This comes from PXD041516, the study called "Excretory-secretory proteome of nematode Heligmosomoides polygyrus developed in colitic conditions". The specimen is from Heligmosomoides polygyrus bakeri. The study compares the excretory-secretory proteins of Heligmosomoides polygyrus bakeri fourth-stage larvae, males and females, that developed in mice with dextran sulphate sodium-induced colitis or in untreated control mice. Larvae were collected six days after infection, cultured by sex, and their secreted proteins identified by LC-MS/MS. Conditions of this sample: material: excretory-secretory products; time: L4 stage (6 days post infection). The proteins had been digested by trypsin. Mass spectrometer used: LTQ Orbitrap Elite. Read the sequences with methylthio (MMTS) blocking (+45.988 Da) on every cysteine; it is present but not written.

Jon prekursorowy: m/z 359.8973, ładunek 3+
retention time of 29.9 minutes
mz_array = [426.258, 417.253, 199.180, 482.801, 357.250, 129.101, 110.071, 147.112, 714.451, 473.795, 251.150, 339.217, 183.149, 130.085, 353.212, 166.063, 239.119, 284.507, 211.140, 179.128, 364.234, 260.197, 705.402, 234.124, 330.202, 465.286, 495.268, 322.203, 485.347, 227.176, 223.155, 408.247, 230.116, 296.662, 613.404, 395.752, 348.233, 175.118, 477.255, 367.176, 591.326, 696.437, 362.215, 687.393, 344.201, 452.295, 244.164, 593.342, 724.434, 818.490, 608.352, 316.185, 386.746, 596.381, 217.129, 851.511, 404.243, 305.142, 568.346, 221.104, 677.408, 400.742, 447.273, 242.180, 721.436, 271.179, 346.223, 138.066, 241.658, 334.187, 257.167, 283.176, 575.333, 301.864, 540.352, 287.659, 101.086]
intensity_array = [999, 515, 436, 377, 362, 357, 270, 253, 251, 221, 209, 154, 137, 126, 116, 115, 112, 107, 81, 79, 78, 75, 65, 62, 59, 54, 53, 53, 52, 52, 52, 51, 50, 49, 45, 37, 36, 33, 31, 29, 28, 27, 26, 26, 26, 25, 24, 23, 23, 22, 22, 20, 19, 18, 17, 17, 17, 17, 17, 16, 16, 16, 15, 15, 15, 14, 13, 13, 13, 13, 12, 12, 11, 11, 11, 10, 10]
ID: LIHTQKPIK
Conf.: secure, 99%
Elemental formula: C50H88N14O12; Precursor error: -0.5 ppm; Share of listed intensity explained: 76%; Bonds covered: 8 of 8; Taxon: Heligmosomoides polygyrus; Precursor neutral mass: 1076.670 Da
Fragment matches: 110.07 is immonium H; 129.10 is y1-H2O; 130.09 is y1-NH3; 147.11 is y1; 179.13 is y3++; 199.18 is a2; 223.16 is IH-CO internal; 227.18 is b2; 230.12 is TQ internal; 251.15 is IH internal; 260.20 is y2; 284.51 is y7+++; 322.20 is y8+++; 346.22 is b3-H2O; 357.25 is y3; 364.23 is b3; 400.74 is b7-H2O++; 417.25 is y7-H2O++; 426.26 is y7++; 447.27 is b4-H2O; 465.29 is b4; 473.80 is y8-H2O++; 482.80 is y8++; 485.35 is y4; 495.27 is HTQK internal; 575.33 is b5-H2O; 593.34 is b5; 596.38 is y5-NH3; 613.40 is y5; 696.44 is y6-H2O; 714.45 is y6; 721.44 is b6; 818.49 is b7; 851.51 is y7